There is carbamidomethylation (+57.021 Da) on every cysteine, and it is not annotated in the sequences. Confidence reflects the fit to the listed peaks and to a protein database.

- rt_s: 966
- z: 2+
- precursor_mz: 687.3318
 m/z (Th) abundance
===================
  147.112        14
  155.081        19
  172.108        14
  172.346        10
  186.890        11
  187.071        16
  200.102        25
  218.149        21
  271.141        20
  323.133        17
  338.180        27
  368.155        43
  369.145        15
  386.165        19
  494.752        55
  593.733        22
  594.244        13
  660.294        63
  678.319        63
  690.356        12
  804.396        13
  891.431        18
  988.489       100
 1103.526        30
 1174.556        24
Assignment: QAADPSNTEEIAK (almost certain)
Theoretical neutral mass: 1372.6470 Da
Error: +1.5 ppm
Bond coverage: 8 of 12
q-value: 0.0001
From protein: Tryptophan 2,3-dioxygenase (tdo-2, Q09474)
Position in protein: 238-250
Organism: Caenorhabditis elegans
Stretches of unproven order: Q1-A2, T8-I11
Peak identities: 147.112 y(1) +K | 218.149 y(2) +A | 690.356 y(6) | 804.396 y(7) +N | 891.431 y(8) +S | 988.489 y(9) +P | 494.752 y(9)++ | 1103.526 y(10) +D | 1174.556 y(11) +A | 200.102 b(2) +QA | 271.141 b(3) +A | 386.165 b(4) +D | 368.155 b(4)-H2O | 369.145 b(4)-NH3 | 172.108 a(2) | 678.319 prec-H2O++ | 187.071 int(AD)

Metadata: Sample: Caenorhabditis elegans. Conditions of this sample: material: embryos; treatment: heat stress (26 °C); extract: GFP-Trap immunoprecipitation. Cleaved with trypsin. Instrument = Orbitrap Exploris 480; fragmentation = HCD.